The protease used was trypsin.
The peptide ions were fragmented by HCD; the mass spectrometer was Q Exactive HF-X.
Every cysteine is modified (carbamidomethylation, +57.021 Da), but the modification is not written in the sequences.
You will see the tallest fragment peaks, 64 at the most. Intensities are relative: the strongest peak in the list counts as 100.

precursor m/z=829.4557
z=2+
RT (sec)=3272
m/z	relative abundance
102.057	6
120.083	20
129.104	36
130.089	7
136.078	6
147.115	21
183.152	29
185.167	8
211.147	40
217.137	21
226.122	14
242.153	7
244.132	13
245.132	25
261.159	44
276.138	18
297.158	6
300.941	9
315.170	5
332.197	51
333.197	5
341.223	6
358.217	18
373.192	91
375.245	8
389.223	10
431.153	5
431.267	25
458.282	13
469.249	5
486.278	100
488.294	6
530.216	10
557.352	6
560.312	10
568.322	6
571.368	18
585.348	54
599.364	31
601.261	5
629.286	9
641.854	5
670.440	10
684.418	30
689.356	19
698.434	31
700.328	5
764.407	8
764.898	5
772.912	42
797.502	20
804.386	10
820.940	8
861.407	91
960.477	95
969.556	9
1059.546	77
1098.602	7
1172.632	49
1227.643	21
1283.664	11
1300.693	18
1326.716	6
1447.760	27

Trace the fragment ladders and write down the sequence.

Since the precursor at m/z 829.4557 has charge 2+, its neutral mass is 1656.897 Da.

Start at 19.018 (water plus a proton) and follow the y series from the C-terminus:
y1 147.115: +128.097 = K
y2 261.159: +114.044 = N
y3 332.197: +71.038 = A
y4 431.267: +99.070 = V
y5 560.312: +129.045 = E
y6 689.356: +129.044 = E
y7 804.386: +115.030 = D
y8 861.407: +57.021 = G
y9 960.477: +99.070 = V
y10 1059.546: +99.069 = V
y11 1172.632: +113.086 = L/I
y12 1300.693: +128.061 = Q
y13 1447.760: +147.067 = F
Difference between MH+ and the last y ion: 210.14 = a gap that fits L/I + P (order open)

b ions: N-terminus first, starting mass one proton (1.007):
b2 211.147: +210.140 = a gap that fits L/I + P (order open)
b3 358.217: +147.070 = F
b4 486.278: +128.061 = Q
b5 599.364: +113.086 = L/I
b6 698.434: +99.070 = V
b7 797.502: +99.068 = V
b9 969.556: +172.054 = a gap that fits D + G (order open)
b10 1098.602: +129.046 = E
b11 1227.643: +129.041 = E
b12 1326.716: +99.073 = V
Subtracting water and the last b ion from MH+: 313.18 = an unassigned stretch

Sequence with mass gaps: [210.140]FQLVVGDEEVANK. Any L could be I.

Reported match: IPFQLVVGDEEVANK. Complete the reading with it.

- IP: calculated 210.137, observed 210.140
Its calculated mass is 1656.872 Da, and the precursor gives 1656.897.

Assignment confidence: very high, 99%
Ions assigned:
  147.115 y1
  261.159 y2
  332.197 y3
  431.267 y4
  560.312 y5
  689.356 y6
  804.386 y7
  861.407 y8
  960.477 y9
  1059.546 y10
  1172.632 y11
  1300.693 y12
  1447.760 y13
  772.912 y14 2+
  211.147 b2
  358.217 b3
  486.278 b4
  599.364 b5
  698.434 b6
  797.502 b7
  969.556 b9
  1098.602 b10
  1227.643 b11
  1326.716 b12
  129.104 y1-H2O
  130.089 y1-NH3
  244.132 y2-NH3
  315.170 y3-NH3
  1283.664 y12-NH3
  469.249 b4-NH3
  183.152 a2
  458.282 a4
  571.368 a5
  670.440 a6
  820.940 precursor-NH3 2+
  217.137 PF-CO internal
  242.153 QL internal
  245.132 PF internal
  276.138 FQ internal
  341.223 QLV internal
  373.192 PFQ internal
  389.223 FQL internal
  488.294 FQLV internal
  585.348 PFQLV internal
  684.418 PFQLVV internal
  102.057 E immonium
  120.083 F immonium